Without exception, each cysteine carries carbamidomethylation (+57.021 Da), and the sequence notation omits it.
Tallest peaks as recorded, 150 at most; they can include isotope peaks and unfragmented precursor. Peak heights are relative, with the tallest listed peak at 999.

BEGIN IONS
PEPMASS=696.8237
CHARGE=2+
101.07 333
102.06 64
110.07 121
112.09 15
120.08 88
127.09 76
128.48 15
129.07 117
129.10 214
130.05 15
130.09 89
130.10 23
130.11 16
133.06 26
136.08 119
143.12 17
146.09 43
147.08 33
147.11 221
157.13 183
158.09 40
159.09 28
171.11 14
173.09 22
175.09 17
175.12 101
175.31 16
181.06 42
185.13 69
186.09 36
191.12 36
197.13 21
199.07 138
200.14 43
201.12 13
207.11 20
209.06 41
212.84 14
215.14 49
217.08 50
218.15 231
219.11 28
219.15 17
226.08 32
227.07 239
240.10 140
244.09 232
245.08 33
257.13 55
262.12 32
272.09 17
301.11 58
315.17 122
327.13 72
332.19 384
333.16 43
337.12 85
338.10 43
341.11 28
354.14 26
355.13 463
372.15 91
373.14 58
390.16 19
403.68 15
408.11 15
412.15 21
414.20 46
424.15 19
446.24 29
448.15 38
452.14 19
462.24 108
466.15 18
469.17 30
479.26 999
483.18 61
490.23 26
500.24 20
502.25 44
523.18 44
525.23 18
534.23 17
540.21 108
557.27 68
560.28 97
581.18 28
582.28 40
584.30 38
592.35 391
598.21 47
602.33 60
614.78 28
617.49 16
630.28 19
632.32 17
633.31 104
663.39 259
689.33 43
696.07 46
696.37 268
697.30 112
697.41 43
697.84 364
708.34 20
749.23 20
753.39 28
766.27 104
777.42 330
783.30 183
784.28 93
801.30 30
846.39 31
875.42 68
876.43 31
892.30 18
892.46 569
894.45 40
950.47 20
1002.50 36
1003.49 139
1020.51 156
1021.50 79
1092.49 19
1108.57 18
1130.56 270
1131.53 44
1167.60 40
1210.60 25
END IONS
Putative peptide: EDQQDNAIFNAK
Match confidence: very strong
Mods: none; Error: +0.8 ppm; Intensity explained: 64%; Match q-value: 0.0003; Measured neutral mass: 1391.633 Da; Order not fixed by the main ion series: E1-D2
Peak annotations: immonium Q at 101.07 | a1 at 102.06 | immonium F at 120.08 | y1-18 at 129.10 | y1-17 at 130.09 | y1 at 147.11 | int(AI-28) at 157.13 | int(NA-28) at 158.09 | int(AI) at 185.13 | int(NA) at 186.09 | y2-18 at 200.14 | y2-17 at 201.12 | a2 at 217.08 | y2 at 218.15 | y2+i at 219.15 | b2-18 at 227.07 | int(DQ) at 244.09 | b2 at 245.08 | int(QQ) at 257.13 | int(FN) at 262.12 | int(DNA) at 301.11 | y3-17 at 315.17 | y3 at 332.19 | int(FNA) at 333.16 | b3-18 at 355.13 | int(DQQ) at 372.15 | b3 at 373.14 | int(DNAI) at 414.20 | int(NAIF) at 446.24 | y4-17 at 462.24 | y4 at 479.26 | b4-18 at 483.18 | y5 at 592.35 | b5-18 at 598.21 | y6 at 663.39 | y7 at 777.42 | b7-18 at 783.30 | b7-17 at 784.28 | b7 at 801.30 | y8 at 892.46 | y9-18 at 1002.50 | y9-17 at 1003.49 | y9 at 1020.51 | y10-18 at 1130.56

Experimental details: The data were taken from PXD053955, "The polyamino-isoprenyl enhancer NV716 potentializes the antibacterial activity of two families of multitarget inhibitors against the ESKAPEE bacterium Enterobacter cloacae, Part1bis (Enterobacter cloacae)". The sample comes from Enterobacter cloacae. Experimental condition: strain: ATCC 23355; material: cell lysate; extract: streptavidin enrichment of click-labelled proteins. Cleaved with trypsin. The instrument used was Q Exactive Plus. Peaks come from MaxQuant's processed lists, in which most multiply charged fragments are given as 1+.